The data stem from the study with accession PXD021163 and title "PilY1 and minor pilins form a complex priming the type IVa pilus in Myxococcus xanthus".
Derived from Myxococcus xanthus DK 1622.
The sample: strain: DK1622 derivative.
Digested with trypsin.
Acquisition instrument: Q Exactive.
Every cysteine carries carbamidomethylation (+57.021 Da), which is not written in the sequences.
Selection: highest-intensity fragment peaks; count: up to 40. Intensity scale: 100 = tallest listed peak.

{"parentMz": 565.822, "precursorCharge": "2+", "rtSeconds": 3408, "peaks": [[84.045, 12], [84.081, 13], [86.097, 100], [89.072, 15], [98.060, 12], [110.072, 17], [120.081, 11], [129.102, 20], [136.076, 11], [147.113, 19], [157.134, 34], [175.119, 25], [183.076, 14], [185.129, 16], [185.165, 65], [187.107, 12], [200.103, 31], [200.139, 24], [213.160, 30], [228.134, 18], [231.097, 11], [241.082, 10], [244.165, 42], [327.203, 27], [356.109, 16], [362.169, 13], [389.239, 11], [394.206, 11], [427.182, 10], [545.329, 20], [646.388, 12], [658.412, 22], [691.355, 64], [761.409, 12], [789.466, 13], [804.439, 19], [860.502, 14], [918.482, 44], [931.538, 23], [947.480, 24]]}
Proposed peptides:
#1 VINIGSMAAVR: high, 90%
Mods: none
Chemical formula: C48H87N15O14S
Monoisotopic mass: 1129.6278 Da
Matched intensity: 47%
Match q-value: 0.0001
Observed mass: 1129.629 Da
Residues whose order the peaks leave open: V1-I2, G5-V10
Explained peaks: y1 175.119 | y7 691.355 | y8 804.439 | y9 918.482 | b2 213.160 | b3 327.203 | y8-NH3^2+ 394.206 | a2 185.165 | int. IN-CO 200.139 | int. IN 228.134 | immonium L/I 86.097